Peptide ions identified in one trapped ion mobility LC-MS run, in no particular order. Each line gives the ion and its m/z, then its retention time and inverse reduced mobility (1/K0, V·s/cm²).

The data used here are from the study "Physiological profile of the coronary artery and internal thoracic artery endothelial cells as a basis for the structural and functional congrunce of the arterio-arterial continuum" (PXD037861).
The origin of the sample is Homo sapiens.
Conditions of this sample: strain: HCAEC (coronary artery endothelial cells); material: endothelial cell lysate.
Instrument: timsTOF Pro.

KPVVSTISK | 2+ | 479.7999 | 8.4 min | 0.856
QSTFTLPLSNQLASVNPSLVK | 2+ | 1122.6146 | 37.4 min | 1.271
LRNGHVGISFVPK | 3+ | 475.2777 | 16.2 min | 0.893
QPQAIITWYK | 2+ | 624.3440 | 26.3 min | 0.958
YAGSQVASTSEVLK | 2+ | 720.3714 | 16.6 min | 1.004
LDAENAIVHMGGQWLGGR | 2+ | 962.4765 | 33.7 min | 1.198
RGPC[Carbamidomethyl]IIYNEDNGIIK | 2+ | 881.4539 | 21.3 min | 1.137
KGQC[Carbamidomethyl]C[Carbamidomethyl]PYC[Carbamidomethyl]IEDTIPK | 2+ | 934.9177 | 20.2 min | 1.150
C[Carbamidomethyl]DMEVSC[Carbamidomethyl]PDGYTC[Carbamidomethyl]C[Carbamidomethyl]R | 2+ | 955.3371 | 16.4 min | 1.124
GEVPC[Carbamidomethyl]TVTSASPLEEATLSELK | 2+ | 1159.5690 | 33.1 min | 1.274
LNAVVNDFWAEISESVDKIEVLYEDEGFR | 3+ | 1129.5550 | 47.3 min | 1.127
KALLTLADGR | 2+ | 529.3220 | 16.7 min | 0.905
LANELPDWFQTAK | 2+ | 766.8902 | 32.7 min | 1.048
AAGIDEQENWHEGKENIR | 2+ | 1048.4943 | 13.8 min | 1.167
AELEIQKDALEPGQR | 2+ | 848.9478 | 18.8 min | 1.124
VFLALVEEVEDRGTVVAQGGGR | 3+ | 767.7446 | 36.9 min | 1.059
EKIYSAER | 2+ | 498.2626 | 7.7 min | 0.871
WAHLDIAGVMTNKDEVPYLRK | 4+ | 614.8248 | 29.7 min | 0.924
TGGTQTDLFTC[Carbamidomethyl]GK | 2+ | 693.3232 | 16.6 min | 0.996
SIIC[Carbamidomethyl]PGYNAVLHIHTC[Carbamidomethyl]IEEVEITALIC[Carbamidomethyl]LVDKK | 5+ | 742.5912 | 46.7 min | 1.031
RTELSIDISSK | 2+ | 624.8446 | 17.1 min | 0.944
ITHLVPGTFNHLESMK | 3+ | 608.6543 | 22.4 min | 0.920
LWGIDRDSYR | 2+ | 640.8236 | 20.3 min | 0.980
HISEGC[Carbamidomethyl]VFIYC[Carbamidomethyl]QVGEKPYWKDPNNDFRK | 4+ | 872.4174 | 25.6 min | 1.085
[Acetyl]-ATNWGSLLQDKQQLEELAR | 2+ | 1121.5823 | 39.1 min | 1.271
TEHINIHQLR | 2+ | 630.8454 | 11.8 min | 0.978
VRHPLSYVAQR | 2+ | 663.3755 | 10.6 min | 1.014
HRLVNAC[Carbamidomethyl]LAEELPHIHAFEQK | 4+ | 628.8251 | 25.4 min | 0.948
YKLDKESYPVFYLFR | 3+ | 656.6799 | 34.3 min | 0.900
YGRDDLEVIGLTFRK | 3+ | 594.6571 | 28.8 min | 0.912
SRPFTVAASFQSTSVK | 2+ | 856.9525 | 20.8 min | 1.122
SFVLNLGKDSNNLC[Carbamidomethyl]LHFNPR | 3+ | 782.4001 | 31.0 min | 1.052
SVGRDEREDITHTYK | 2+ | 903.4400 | 9.4 min | 1.099
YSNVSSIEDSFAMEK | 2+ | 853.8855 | 26.5 min | 1.133
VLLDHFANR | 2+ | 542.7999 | 17.2 min | 0.918
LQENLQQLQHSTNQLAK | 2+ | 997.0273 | 19.7 min | 1.203
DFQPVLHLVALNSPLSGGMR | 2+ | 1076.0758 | 40.0 min | 1.264
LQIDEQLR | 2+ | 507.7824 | 17.6 min | 0.875
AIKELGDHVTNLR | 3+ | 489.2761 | 14.4 min | 0.857
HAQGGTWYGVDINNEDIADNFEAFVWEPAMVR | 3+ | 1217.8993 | 45.1 min | 1.148
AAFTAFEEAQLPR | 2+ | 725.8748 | 28.6 min | 1.072
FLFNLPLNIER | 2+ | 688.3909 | 41.4 min | 0.996
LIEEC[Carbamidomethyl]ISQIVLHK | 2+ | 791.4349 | 30.1 min | 1.106
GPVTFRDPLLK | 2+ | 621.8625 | 23.6 min | 0.951
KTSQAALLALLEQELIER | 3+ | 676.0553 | 43.7 min | 0.973
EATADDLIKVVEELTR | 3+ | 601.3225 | 46.5 min | 0.917
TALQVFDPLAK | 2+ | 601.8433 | 30.9 min | 0.934
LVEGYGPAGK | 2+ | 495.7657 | 14.4 min | 0.863
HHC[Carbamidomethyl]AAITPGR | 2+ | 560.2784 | 6.6 min | 0.890
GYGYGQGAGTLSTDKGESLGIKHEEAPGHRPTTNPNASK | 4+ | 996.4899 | 14.8 min | 1.143
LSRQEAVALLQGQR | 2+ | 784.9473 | 22.5 min | 1.076
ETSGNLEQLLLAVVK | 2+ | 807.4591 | 45.7 min | 1.080
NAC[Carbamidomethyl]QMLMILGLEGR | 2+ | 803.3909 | 39.7 min | 1.066
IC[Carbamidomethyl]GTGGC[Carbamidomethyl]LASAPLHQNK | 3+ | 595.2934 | 14.4 min | 0.953
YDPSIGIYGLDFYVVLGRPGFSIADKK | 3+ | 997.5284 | 43.6 min | 1.165
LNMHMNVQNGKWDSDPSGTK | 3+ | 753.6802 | 18.3 min | 0.990
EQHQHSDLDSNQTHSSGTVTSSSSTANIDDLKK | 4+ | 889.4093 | 12.4 min | 1.109
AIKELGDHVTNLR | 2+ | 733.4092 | 14.4 min | 1.046
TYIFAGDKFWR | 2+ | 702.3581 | 28.5 min | 1.038
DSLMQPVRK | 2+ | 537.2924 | 11.0 min | 0.888
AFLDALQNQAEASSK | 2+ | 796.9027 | 25.6 min | 1.078
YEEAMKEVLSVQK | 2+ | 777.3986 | 20.2 min | 1.094
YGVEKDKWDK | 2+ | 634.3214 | 9.7 min | 0.953
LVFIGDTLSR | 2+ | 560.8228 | 27.8 min | 0.922
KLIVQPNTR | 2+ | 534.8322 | 10.3 min | 0.938
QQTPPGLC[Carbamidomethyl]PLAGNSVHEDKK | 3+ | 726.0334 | 15.9 min | 1.029